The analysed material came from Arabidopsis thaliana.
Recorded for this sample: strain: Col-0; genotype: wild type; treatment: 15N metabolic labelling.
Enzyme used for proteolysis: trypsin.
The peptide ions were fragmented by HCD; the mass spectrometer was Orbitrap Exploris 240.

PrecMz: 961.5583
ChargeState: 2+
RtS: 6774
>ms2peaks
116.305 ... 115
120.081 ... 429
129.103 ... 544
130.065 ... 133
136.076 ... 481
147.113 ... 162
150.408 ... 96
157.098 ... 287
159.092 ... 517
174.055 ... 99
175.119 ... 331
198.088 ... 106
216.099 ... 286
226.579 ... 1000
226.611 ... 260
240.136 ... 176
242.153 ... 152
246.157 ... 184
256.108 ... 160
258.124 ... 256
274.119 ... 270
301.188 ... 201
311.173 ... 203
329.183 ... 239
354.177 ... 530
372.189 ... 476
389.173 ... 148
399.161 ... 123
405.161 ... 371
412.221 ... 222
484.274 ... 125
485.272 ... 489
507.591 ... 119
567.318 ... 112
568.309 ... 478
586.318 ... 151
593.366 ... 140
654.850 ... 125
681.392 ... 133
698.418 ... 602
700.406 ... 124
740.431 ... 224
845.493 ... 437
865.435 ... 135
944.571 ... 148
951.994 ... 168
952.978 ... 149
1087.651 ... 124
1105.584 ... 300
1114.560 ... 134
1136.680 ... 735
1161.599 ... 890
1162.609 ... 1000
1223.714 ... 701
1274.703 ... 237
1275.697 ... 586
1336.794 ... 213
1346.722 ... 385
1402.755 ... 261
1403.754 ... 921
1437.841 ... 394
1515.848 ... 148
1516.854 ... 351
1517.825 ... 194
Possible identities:
1. [+43.0058]-ITNLTLSPSVIFGYLLK - very likely
Chemical formula: C91H148N20O25; Monoisotopic mass: 1921.0925 Da; Precursor mass error: +5.0 ppm; Intensity explained: 36%; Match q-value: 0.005; Organism: Arabidopsis thaliana; Observed mass: 1921.102 Da
Fragment annotation: 120.08 is F immonium, 129.10 is a_1, 136.08 is Y immonium, 147.11 is y_1, 157.10 is b_1, 240.14 is b_2-H2O, 311.17 is int TNL-H2O, 329.18 is int TNL, 354.18 is b_3-H2O, 372.19 is b_3, 485.27 is b_4, 568.31 is b_5-H2O, 586.32 is b_5, 593.37 is y_5, 681.39 is b_6-H2O, 740.43 is y_6, 1136.68 is y_10, 1223.71 is y_11, 1336.79 is y_12, 1437.84 is y_13